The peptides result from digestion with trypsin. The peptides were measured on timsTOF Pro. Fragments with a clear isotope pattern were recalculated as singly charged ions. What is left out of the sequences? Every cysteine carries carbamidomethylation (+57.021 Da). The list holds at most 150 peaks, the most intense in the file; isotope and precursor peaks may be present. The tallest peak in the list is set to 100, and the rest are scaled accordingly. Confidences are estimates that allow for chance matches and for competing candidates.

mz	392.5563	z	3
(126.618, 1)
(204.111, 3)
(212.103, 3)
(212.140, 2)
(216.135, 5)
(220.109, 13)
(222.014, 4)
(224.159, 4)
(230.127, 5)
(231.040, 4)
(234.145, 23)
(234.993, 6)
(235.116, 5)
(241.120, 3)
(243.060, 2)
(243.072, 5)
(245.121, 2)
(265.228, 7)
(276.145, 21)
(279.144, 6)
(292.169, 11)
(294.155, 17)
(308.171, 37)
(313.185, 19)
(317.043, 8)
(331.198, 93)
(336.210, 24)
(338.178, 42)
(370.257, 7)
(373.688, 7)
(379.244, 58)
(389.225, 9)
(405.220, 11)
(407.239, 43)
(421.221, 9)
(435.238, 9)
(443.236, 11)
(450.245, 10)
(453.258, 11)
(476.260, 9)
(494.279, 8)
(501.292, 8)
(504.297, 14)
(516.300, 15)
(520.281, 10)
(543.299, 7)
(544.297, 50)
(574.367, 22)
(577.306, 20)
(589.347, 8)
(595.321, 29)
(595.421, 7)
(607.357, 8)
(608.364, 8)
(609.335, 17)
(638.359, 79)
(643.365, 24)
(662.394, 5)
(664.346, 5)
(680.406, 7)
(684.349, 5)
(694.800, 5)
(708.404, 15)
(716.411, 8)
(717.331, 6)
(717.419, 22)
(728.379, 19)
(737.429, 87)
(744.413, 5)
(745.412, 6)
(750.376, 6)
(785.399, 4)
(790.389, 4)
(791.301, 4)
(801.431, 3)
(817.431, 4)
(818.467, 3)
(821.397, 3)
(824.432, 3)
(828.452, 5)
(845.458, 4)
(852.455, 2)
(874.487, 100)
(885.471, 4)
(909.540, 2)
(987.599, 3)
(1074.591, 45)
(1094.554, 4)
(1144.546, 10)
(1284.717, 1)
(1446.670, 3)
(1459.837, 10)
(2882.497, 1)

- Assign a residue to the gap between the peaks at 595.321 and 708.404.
  The match is leucine or isoleucine (L/I): gap 113.083, residue mass 113.084.

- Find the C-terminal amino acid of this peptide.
  K = lysine.

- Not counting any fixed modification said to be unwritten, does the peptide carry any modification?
  No, nothing to report.

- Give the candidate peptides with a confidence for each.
  TTVHVGIHPSK
Match probability: 0.99
Lower-ranked matches: none found

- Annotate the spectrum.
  [(216.135, "y2-H2O"), (234.145, "y2"), (235.116, "int(HP)"), (292.169, "y8+++"), (294.155, "int(HVG)"), (308.171, "int(GIH)"), (313.185, "y3-H2O"), (331.198, "y3"), (405.220, "int(GIHP)"), (407.239, "int(HVGI)"), (421.221, "b4-H2O"), (435.238, "int(IHPS)"), (450.245, "y4-H2O"), (520.281, "b5-H2O"), (577.306, "b6-H2O"), (595.321, "b6"), (638.359, "y6"), (680.406, "a7"), (708.404, "b7"), (737.429, "y7"), (845.458, "b8"), (874.487, "y8"), (1074.591, "y10")]